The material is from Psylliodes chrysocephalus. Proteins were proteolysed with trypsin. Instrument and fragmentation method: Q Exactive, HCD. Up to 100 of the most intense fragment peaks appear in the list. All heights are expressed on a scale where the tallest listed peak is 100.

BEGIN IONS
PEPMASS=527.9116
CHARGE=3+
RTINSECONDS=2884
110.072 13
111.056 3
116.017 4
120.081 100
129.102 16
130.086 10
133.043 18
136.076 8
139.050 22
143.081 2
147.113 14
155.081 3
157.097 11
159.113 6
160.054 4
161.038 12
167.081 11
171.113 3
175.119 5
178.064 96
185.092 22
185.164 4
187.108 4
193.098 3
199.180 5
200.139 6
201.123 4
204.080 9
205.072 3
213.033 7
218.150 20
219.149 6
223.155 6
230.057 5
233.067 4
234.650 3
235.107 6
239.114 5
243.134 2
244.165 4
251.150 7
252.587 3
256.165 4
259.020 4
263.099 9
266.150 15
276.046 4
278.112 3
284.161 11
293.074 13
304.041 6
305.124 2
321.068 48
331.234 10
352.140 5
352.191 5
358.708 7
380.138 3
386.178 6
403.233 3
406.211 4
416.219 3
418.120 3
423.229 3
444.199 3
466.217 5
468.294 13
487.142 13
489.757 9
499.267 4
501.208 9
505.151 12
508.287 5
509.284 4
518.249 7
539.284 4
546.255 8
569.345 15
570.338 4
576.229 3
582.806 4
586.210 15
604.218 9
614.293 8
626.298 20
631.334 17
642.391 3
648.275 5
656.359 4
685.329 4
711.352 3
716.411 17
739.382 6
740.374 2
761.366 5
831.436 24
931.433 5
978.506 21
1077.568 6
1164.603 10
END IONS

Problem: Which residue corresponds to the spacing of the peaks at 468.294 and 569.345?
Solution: The gap is 101.051, which matches threonine (T), residue mass 101.048.

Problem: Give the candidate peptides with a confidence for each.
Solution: C[Carbamidomethyl]C[Carbamidomethyl]PSVFDFTHIAK - very strong

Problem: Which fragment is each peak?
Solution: 147.113 is y1, 218.150 is y2, 331.234 is y3, 468.294 is y4, 234.650 is y4 2+, 569.345 is y5, 716.411 is y6, 358.708 is y6 2+, 831.436 is y7, 416.219 is y7 2+, 978.506 is y8, 489.757 is y8 2+, 1077.568 is y9, 539.284 is y9 2+, 1164.603 is y10, 582.806 is y10 2+, 631.334 is y11 2+, 711.352 is y12 2+, 321.068 is b2, 418.120 is b3, 505.151 is b4, 604.218 is b5, 129.102 is y1-H2O, 130.086 is y1-NH3, 200.139 is y2-H2O, 201.123 is y2-NH3, 487.142 is b4-H2O, 586.210 is b5-H2O, 133.043 is a1, 293.074 is a2, 576.229 is a5, 157.097 is int PS-CO, 159.113 is int SV-CO, 167.081 is int PS-H2O, 185.092 is int PS, 187.108 is int SV, 223.155 is int HI-CO, 239.114 is int TH, 251.150 is int HI, 266.150 is int PSV-H2O, 284.161 is int PSV, 499.267 is int FTHI, 501.208 is int DFTH, 546.255 is int PSVFD, 110.072 is immonium H, 120.081 is immonium F

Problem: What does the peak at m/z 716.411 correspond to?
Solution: m/z 716.411 is labelled y6, which refers to the last 6 residues (FTHIAK), charge 1+.

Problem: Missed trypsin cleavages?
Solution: There are none.

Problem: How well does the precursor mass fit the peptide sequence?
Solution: The error is +0.9 ppm relative to the theoretical m/z of 527.9111.

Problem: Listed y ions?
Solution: y1, y2, y3, y4, y5, y6, y7, y8, y9, y10, y11 and y12.